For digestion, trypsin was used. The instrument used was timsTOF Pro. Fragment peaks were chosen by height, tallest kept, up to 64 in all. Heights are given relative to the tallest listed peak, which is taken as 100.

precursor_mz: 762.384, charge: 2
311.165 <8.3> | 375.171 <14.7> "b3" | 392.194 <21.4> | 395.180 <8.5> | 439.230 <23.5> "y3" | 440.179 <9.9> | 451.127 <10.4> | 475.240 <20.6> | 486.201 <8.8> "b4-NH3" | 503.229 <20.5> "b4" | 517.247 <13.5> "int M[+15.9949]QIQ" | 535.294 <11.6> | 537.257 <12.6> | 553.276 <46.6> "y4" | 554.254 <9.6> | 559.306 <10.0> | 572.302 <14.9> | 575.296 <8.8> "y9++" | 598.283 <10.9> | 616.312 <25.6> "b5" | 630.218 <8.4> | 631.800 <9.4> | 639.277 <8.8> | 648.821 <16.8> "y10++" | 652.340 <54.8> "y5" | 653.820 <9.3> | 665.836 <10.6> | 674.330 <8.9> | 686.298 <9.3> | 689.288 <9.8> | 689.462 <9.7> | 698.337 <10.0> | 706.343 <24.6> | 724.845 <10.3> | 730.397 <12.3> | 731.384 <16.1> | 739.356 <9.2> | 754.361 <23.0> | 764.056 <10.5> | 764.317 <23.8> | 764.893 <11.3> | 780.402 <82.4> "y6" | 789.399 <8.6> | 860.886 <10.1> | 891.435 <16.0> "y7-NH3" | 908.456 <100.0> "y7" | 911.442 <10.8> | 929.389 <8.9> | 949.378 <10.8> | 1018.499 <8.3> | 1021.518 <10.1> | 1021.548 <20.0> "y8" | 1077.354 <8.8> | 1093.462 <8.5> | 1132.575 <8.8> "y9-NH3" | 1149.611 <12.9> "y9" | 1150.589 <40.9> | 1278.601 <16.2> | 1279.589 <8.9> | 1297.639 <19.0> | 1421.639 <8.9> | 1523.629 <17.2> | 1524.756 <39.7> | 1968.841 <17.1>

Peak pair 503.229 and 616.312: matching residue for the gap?
The gap equals 113.083 and corresponds to leucine or isoleucine (L/I), which has a residue mass of 113.084.

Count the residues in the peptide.
Number of residues: 12.

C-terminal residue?
Arginine, symbol R.

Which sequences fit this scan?
INM[+15.9949]QIQQVNTYR
How sure: 99%
Competing matches: -

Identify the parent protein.
Nucleoporin nup44 (nup44, O42963), residues 230 to 241.